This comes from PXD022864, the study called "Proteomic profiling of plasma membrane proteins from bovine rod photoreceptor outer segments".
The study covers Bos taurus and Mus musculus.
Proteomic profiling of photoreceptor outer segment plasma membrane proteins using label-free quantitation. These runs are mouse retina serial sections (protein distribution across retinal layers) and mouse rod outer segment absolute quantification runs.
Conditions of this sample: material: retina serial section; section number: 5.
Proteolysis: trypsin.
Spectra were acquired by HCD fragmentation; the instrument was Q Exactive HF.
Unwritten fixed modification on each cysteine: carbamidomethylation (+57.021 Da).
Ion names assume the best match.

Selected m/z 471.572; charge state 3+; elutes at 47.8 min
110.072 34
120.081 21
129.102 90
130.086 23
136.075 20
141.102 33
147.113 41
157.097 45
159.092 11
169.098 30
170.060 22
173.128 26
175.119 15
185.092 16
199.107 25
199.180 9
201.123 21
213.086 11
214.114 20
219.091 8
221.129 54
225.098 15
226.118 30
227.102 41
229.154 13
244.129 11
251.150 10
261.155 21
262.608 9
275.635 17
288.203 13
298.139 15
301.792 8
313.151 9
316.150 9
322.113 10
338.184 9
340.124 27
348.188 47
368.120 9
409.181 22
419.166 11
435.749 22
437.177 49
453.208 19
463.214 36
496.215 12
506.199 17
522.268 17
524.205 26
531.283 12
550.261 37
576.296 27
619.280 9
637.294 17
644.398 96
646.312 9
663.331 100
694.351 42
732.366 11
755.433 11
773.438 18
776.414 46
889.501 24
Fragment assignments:
147.113  y1+ +K
261.155  y2+ +N
348.188  y3+ +S
463.214  y4+ +D
576.296  y5+ +L
663.331  y6+ +S
776.414  y7+ +L
889.501  y8+ +L
185.092  b2+ +SP
524.205  b5+ +DSH
262.608  b5++
637.294  b6+ +L
129.102  y1-H2O+
130.086  y1-NH3+
244.129  y2-NH3+
506.199  b5-H2O+
619.280  b6-H2O+
732.366  b7-H2O+
157.097  a2+
496.215  a5+
298.139  internal SLD-H2O
316.150  internal SLD
322.113  internal DSH-H2O
338.184  internal SHL
340.124  internal DSH
437.177  internal PDSH
453.208  internal DSHL
550.261  internal PDSHL
110.072  immonium H
Top candidate: SPDSHLLSLDSNK [0.99]
Monoisotopic mass: 1411.6943 Da; Intensity explained: 53%; Backbone bonds with an ion: 9 of 12; Protein: Interphotoreceptor matrix proteoglycan 1 (Impg1, Q8R1W8); Residues: 320-332; Order not fixed by the main ion series: S1-P2, D3-H5